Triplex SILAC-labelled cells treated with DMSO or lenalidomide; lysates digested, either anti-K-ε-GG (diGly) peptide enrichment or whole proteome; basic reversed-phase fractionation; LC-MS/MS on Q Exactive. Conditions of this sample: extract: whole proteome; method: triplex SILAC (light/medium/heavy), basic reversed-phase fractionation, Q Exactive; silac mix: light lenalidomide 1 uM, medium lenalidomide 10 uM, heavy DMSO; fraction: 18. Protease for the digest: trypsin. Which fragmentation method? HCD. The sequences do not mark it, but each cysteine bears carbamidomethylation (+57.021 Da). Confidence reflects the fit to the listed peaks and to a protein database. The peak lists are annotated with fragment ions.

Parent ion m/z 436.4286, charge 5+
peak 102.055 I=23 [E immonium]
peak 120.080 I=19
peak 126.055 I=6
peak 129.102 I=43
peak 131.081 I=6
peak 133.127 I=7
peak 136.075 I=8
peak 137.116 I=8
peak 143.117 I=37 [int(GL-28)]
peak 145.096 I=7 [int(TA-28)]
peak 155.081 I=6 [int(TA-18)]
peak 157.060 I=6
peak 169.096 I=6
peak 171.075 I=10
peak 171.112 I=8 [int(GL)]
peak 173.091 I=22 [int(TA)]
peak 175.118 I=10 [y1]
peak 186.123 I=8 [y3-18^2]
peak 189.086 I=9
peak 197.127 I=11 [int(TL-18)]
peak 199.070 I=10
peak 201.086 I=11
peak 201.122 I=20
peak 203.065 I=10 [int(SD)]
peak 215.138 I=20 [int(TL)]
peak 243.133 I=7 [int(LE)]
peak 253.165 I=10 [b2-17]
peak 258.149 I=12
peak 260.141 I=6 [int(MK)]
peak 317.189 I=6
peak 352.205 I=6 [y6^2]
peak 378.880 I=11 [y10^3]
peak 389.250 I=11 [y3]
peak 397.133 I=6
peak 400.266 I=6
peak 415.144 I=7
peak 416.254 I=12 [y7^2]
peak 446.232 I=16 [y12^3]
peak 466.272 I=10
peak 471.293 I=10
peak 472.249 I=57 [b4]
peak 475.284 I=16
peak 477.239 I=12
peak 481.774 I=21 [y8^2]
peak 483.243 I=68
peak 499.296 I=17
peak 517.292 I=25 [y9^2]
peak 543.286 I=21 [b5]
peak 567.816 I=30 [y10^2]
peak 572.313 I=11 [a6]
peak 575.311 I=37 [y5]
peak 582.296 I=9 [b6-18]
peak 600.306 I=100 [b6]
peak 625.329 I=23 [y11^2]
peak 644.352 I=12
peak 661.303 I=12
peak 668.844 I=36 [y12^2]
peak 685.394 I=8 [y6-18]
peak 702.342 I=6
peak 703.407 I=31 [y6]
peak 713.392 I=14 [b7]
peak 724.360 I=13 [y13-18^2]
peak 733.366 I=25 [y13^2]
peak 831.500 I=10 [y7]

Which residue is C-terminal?
That is arginine (R).

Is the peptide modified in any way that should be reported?
The answer is no.

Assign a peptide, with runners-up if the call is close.
LRSDAGLESDTAMKKGETLR
Chance of being right: 99%